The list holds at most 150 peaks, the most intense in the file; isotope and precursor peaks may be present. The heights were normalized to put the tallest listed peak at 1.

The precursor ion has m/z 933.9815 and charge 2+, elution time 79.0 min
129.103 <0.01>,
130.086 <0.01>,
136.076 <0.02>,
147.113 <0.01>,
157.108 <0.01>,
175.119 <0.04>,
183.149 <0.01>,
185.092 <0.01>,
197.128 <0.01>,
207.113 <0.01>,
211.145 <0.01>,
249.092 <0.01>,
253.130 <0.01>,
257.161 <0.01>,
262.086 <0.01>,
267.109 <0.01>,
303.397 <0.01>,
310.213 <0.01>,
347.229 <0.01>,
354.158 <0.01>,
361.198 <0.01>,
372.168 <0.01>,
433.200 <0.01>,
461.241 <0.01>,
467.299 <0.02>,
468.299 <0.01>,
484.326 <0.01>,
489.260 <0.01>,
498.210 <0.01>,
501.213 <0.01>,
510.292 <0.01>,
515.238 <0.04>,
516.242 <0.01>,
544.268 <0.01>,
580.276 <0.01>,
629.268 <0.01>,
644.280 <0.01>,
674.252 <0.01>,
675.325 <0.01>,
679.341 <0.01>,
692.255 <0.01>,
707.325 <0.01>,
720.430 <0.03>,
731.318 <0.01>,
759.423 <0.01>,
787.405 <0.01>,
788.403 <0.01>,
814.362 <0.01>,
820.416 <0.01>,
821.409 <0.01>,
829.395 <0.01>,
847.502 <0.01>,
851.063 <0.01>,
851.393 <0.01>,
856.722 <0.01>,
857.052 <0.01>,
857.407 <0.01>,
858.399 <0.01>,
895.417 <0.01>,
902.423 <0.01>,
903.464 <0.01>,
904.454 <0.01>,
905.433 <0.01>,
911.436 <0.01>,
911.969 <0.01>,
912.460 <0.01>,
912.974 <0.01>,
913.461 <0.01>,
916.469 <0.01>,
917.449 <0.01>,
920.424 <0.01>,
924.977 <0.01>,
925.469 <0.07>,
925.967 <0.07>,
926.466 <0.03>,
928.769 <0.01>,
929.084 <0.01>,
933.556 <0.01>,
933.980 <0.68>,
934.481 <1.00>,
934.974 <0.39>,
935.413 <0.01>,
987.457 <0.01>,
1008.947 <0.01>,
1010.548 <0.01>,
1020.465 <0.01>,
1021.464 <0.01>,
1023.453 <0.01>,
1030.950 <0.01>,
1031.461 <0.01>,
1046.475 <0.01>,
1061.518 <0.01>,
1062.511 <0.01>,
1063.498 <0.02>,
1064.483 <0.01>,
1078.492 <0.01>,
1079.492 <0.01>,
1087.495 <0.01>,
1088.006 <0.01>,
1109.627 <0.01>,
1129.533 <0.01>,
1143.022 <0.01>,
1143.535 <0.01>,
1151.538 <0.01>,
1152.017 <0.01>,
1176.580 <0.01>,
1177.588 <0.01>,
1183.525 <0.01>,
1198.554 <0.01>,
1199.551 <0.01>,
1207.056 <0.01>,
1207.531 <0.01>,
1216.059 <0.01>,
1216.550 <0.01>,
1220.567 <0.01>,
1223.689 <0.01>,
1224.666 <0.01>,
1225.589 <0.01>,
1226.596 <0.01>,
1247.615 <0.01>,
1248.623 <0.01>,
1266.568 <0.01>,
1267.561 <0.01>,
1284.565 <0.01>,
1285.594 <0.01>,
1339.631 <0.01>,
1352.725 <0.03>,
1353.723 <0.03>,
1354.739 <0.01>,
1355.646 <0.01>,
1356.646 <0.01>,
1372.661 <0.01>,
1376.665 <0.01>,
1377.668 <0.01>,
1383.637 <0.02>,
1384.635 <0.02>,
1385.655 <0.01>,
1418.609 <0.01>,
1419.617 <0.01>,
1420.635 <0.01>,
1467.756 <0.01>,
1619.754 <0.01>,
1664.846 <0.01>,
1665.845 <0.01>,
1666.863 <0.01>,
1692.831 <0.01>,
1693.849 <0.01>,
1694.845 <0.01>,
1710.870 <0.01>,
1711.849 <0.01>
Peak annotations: y1 +R (175.119), y4 +PLV (484.326), y7 +YTV (847.502), y8 +Y (1010.548), y9 +V (1109.627), y10 +N (1223.689), y11 +E (1352.725), y12 +D (1467.756), y14 +GW (1710.870), b4 (515.238), b5 +E (644.280), b7 +NV (857.407), b8 +Y (1020.465), b9 +Y (1183.525), b10 +T (1284.565), b11 +V (1383.637), b14 +PLV (1692.831), y1-H2O (157.108), y2-NH3 (257.161), y4-NH3 (467.299), b4-NH3 (498.210), b10-H2O (1266.568), b10-NH3 (1267.561), a7 (829.395), a11 (1355.646), a14 (1664.846), parent-H2O^2 (924.977), parent-NH3^2 (925.469), parent^2 (933.980), int VPL (310.213), int YTVP (461.241), imm. Y (136.076), y4-NH3+i (468.299), b4+i (516.242), parent-NH3^2+i (925.967), parent-NH3^2+2i (926.466), parent^2+i (934.481), b8+i (1021.464), y11+i (1353.723), a11+i (1356.646), b11+i (1384.635), a14+i (1665.845)
Sequences that fit:
* RGWDENVYYTVPLVR (secure)
Elemental formula: C86H127N23O24
Calculated monoisotopic mass: 1865.9424 Da
Error: +3.2 ppm
Cleavages seen: 11 of 14
Precursor neutral mass: 1865.948 Da

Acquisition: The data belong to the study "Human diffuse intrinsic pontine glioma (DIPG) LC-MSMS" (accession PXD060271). Species: Homo sapiens. The proteins had been digested by trypsin. Instrument: Q Exactive HF (fragmentation by HCD).